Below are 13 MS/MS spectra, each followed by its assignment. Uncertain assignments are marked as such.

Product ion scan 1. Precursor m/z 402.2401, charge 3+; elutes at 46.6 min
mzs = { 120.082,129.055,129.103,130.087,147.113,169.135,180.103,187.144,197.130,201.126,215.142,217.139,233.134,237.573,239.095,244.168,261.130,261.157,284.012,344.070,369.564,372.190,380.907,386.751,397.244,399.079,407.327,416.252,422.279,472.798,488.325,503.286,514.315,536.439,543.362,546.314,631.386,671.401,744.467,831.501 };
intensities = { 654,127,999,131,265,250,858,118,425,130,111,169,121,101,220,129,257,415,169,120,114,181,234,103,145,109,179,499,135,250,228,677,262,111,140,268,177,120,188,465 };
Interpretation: LM(ox)LSLKLENK (99%)
Ions assigned: y1-H2O at 129.103 | y4 at 503.286 | y7 2+ at 416.252 | y7 at 831.501 | b2-CH4SO at 197.130 | y2 at 261.157 | y9 2+ at 546.314 | y1 at 147.113 | y9-CH4SO 2+ at 514.315 | b2 at 261.130 | y8 2+ at 472.798 | p-CH4SO 3+ at 380.907 | y6 at 744.467 | y3-H2O at 372.190 | y5 at 631.386 | y1-NH3 at 130.087 | a2 at 233.134

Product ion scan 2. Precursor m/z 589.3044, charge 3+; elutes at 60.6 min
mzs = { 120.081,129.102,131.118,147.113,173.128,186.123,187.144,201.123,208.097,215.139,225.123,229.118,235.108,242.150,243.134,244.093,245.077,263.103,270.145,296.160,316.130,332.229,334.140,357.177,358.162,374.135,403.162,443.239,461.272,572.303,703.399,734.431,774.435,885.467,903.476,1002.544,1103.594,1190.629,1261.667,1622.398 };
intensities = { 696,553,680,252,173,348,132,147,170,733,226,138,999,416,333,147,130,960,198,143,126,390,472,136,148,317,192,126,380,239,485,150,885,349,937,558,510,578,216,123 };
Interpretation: LQDFASTVEALEEGKK via the M+1 peak (90%)
Ions assigned: internal-DF-CO at 235.108 | internal-DF at 263.103 | y8 at 903.476 | y7 at 774.435 | internal-LE-CO at 215.139 | imm(F) at 120.081 | y11 at 1190.629 | y9 at 1002.544 | y1-H2O at 129.102 | y10 at 1103.594 | y6 at 703.399 | internal-DFA at 334.140 | b2 at 242.150 | y3 at 332.229 | y4 at 461.272 | y8-H2O at 885.467 | internal-GK at 186.123 | internal-LE at 243.134 | y1 at 147.113 | y5-H2O at 572.303 | b2-NH3 at 225.123 | y12 at 1261.667 | internal-TV-CO at 173.128 | internal-TV at 201.123 | internal-QD at 244.093 | internal-VE at 229.118 | b3 at 357.177 | y8-H2O 2+ at 443.239

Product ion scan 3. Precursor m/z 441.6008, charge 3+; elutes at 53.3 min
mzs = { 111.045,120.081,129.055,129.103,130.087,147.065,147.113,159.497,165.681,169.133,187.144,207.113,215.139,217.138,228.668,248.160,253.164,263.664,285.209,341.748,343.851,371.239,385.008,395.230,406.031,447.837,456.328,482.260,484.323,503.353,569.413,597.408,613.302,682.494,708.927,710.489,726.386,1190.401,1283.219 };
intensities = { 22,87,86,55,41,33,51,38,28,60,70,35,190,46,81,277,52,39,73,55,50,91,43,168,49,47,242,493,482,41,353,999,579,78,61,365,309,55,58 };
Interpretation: LRTLLLMSFTK (99%)
Ions assigned: b5 at 597.408 | y5 at 613.302 | y4 at 482.260 | b4 at 484.323 | b6 at 710.489 | a5 at 569.413 | y6 at 726.386 | y2 at 248.160 | a4 at 456.328 | internal-TL at 215.139 | y3 at 395.230 | b3 at 371.239 | imm(F) at 120.081 | a6 at 682.494 | internal-TL-CO at 187.144 | y1-H2O at 129.103 | b2-NH3 at 253.164 | y1 at 147.113 | y1-NH3 at 130.087

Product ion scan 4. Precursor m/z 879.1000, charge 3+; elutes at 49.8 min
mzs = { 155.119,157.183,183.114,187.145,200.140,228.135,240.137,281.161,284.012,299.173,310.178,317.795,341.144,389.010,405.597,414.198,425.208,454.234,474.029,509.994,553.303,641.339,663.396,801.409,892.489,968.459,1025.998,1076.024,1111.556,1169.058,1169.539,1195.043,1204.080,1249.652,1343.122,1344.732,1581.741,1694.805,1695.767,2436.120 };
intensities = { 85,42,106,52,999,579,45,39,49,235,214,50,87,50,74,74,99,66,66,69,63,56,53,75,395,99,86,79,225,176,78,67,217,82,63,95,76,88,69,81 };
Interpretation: NLADATIEINTDDN(deam)LEPELKDYK (75%); else NLADATIEIN(deam)TDDNLEPELKDYK (15%)
Ions assigned, taking the likeliest candidate: a2 at 200.140 | b2 at 228.135 | y7 at 892.489 | b3 at 299.173 | y19 2+ at 1111.556 | y2 at 310.178 | y20 2+ at 1169.058 | y3 at 425.208 | y14 at 1694.805 | y10 at 1249.652 | y18 2+ at 1076.024 | b4 at 414.198 | y4 at 553.303 | b3-H2O at 281.161

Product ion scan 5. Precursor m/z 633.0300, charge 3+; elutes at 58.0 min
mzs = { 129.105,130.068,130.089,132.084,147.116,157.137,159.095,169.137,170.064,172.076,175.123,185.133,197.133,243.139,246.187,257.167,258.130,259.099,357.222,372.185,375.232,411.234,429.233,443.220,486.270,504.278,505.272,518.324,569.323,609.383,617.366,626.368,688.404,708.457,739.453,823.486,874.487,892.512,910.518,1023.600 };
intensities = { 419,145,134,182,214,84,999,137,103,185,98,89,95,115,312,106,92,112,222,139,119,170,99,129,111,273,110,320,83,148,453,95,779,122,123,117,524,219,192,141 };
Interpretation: (carb)-KIKPVVDSLWALEEVK (60%); else other (40%)
Ions assigned: b12-H2O 2+ at 688.404 | b8-H2O at 892.512 | b8 at 910.518 | b9 at 1023.600

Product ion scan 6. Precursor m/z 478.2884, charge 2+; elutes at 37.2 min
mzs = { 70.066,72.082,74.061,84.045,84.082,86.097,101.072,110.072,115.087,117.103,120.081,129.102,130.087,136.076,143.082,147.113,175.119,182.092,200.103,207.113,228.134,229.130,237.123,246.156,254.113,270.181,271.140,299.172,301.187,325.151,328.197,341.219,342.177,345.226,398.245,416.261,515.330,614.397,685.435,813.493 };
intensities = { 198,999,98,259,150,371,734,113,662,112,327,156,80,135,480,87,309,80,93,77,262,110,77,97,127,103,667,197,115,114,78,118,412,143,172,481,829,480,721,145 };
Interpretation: (carb)-VQAVVAVAR (99%)
Ions assigned: imm(V) at 72.082 | y5 at 515.330 | imm(Q) at 101.072 | y7 at 685.435 | b2 at 271.140 | a1 at 115.087 | y4 at 416.261 | y6 at 614.397 | b1 at 143.082 | b3 at 342.177 | y1 at 175.119 | imm(Q-NH3) at 84.045 | internal-QAV at 299.172 | y8 at 813.493 | y3 at 345.226 | b2-NH3 at 254.113 | internal-AVVA at 341.219 | b3-NH3 at 325.151 | y2-NH3 at 229.130 | internal-AVV at 270.181 | y2 at 246.156 | internal-QA at 200.103 | y3-NH3 at 328.197

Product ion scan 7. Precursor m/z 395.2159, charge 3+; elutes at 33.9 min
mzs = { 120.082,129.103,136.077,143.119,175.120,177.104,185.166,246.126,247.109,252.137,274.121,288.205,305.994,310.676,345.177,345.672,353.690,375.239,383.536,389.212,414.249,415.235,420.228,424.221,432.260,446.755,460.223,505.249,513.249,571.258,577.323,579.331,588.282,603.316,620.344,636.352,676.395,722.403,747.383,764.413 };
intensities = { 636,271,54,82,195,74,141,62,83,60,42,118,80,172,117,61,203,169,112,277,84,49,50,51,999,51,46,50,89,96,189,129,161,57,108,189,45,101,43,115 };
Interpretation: QYKQGFGSIR (99%)
Ions assigned: y4 at 432.260 | imm(F) at 120.082 | p-H2O 3+ at 389.212 | y1 at 175.120 | y6 at 636.352 | y3 at 375.239 | b5-NH3 at 588.282 | y5 at 579.331 | y2 at 288.205 | y7 at 764.413 | y4-H2O at 414.249 | imm(Y) at 136.077 | y8 2+ at 446.755 | b3 at 420.228 | y4-NH3 at 415.235 | y7-NH3 at 747.383 | b2-H2O at 274.121

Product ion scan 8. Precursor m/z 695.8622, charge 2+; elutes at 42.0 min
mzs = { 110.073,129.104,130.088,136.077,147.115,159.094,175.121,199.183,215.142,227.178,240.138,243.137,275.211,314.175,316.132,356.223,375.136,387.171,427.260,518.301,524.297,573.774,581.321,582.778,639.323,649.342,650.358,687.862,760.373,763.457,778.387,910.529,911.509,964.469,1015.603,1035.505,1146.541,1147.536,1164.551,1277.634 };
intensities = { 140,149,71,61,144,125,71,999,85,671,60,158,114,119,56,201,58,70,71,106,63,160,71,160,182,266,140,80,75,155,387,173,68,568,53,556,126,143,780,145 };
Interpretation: ILEAWEMNEKK (99%)
Ions assigned: a2 at 199.183 | y9 at 1164.551 | b2 at 227.178 | y7 at 964.469 | y8 at 1035.505 | y6 at 778.387 | y5 at 649.342 | b3 at 356.223 | y10 2+ at 639.323 | y9 2+ at 582.778 | y9-H2O 2+ at 573.774 | internal-LE at 243.137 | y1-H2O at 129.104 | y10 at 1277.634 | y1 at 147.115 | y9-H2O 13C at 1147.536 | y9-H2O at 1146.541 | imm(W) at 159.094 | internal-LEA at 314.175 | y2 at 275.211 | y4 at 518.301 | internal-LE-CO at 215.142 | y6-H2O at 760.373 | b4 at 427.260 | y1-NH3 at 130.088 | internal-EAW at 387.171 | internal-EMN at 375.136 | internal-WE at 316.132

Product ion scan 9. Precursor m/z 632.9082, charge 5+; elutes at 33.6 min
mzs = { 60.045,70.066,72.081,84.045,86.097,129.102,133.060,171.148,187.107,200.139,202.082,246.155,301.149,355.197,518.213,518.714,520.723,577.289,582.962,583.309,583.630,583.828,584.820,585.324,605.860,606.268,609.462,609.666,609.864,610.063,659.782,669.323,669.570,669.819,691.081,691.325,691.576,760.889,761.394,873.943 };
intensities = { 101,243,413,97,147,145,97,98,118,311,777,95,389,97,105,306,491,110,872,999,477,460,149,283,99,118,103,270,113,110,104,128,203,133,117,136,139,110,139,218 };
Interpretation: SNVVSPTKNEDN(deam)GAPENSVEKPHEKPEAR (45%); else SNVVSPTKN(deam)EDNGAPENSVEKPHEKPEAR (10%); else other (45%)
Ions assigned, taking the likeliest candidate: y15 3+ at 582.962 | b2 at 202.082 | imm(V) at 72.081 | b3 at 301.149 | imm(P) at 70.066 | y15 2+ at 873.943 | y13 2+ 13C at 761.394 | internal-VS at 187.107 | y13 2+ at 760.889 | a1 at 60.045 | internal-EKP at 355.197 | imm(E-H2O) at 84.045 | y2 at 246.155

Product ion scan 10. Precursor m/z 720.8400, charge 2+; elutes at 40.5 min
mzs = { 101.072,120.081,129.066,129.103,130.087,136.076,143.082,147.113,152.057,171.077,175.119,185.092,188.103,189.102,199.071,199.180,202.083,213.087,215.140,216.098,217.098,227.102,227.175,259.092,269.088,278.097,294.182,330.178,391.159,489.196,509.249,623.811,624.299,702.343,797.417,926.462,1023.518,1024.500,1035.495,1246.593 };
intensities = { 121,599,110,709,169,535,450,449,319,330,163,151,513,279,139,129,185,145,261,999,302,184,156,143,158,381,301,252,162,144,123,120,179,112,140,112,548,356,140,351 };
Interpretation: NTN(deam)SPEFDQLFK (55%); else NTNSPEFDQLFK via the M+1 peak (30%); else other (15%)
Ions assigned, taking the likeliest candidate: b2 at 216.098 | y1-H2O at 129.103 | imm(F) at 120.081 | y8 at 1023.518 | a2 at 188.103 | y1 at 147.113 | y2 at 294.182 | y1-NH3 at 130.087 | internal-FDQ at 391.159 | internal-PEFD at 489.196 | y6 at 797.417 | b2-NH3 at 199.071 | imm(Q) at 101.072 | y7 at 926.462

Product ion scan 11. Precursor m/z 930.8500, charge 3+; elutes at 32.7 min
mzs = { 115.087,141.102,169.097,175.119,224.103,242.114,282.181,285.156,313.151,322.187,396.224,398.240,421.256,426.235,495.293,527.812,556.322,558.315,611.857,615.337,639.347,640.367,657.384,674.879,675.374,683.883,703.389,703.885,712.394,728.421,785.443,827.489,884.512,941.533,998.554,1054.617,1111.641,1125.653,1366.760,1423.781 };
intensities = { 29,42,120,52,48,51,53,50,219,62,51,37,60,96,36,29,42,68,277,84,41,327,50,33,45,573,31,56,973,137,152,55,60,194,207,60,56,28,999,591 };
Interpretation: (ac)-C(cam)PLMVKVLDAVRGSPAINVAVHVFR (99%)
Ions assigned: y13 at 1366.760 | y13 2+ at 683.883 | y11 2+ at 611.857 | internal-GSPA at 313.151 | y8 at 941.533 | y6 at 728.421 | internal-PA at 169.097 | y4 at 558.315 | y2 at 322.187 | y9 at 1054.617 | y3 at 421.256 | b12-H2O 2+ at 703.885 | y7 at 827.489 | internal-PAI at 282.181 | y1 at 175.119 | internal-PAIN at 396.224 | internal-GSP at 242.114 | internal-NVA at 285.156 | y5 at 657.384 | internal-GSP-H2O at 224.103 | y13-NH3 2+ at 675.374 | internal-PA-CO at 141.102 | internal-AINV at 398.240 | internal-PAINV at 495.293 | y13-H2O 2+ at 674.879 | y9 2+ at 527.812 | y10 at 1125.653

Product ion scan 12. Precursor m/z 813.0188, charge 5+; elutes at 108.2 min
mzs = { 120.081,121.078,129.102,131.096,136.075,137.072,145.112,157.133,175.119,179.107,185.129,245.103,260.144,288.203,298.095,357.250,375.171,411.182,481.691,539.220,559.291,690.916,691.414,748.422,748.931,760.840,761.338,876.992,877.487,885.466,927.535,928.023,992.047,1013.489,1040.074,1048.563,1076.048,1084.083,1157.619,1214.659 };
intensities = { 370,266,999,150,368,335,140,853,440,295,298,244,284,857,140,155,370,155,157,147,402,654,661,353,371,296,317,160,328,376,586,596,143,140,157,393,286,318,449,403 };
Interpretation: AIMKDPDDHTVC(cam)HLLFANQTEKDILLRPELEELR via the M+1 peak (90%)
Ions assigned: y2 at 288.203 | a2 at 157.133 | y11 2+ 13C at 691.414 | y11 2+ at 690.916 | y15 2+ at 927.535 | y19 2+ at 1157.619 | y1 at 175.119 | b5 at 559.291 | y17 2+ at 1048.563 | y7 at 885.466 | imm(F) at 120.081 | internal-MKD at 375.171 | y12 2+ at 748.422 | y14 2+ 13C at 877.487 | y18 2+ at 1084.083 | b13 2+ 13C at 761.338 | b2 at 185.129 | b13 2+ at 760.840 | internal-MK at 260.144 | y14 2+ at 876.992 | y17-NH3 2+ at 1040.074 | internal-C(cam)HL at 411.182 | internal-C(cam)H at 298.095

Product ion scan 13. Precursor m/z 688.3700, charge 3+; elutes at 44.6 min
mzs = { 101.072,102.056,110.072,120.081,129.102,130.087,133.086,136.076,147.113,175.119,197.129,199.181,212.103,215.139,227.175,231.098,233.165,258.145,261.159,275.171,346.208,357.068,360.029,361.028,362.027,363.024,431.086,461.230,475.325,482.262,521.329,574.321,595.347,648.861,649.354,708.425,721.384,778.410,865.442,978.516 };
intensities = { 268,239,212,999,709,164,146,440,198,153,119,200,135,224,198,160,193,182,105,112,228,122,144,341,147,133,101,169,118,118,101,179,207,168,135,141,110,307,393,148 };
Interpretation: ELKELLQ(deam)TELSGFLDAQK (85%); else ELKELLQTELSGFLDAQK via the M+1 peak (15%)
Ions assigned, taking the likeliest candidate: imm(F) at 120.081 | y1-H2O at 129.102 | y8 at 865.442 | y7 at 778.410 | imm(Q) at 101.072 | a1 at 102.056 | y3 at 346.208 | a2 at 215.139 | b5-H2O at 595.347 | internal-LL-CO at 199.181 | internal-LL at 227.175 | y1 at 147.113 | internal-FL-CO at 233.165 | y2-NH3 at 258.145 | y5 at 574.321 | y4 at 461.230 | y1-NH3 at 130.087 | internal-Q(deam)T at 231.098 | y9 at 978.516 | b6-H2O at 708.425 | b4-H2O at 482.262 | y2 at 275.171 | y6 at 721.384 | internal-FL at 261.159

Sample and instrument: Species: Homo sapiens. Enzyme used for proteolysis: trypsin. Precursor fragmentation: HCD.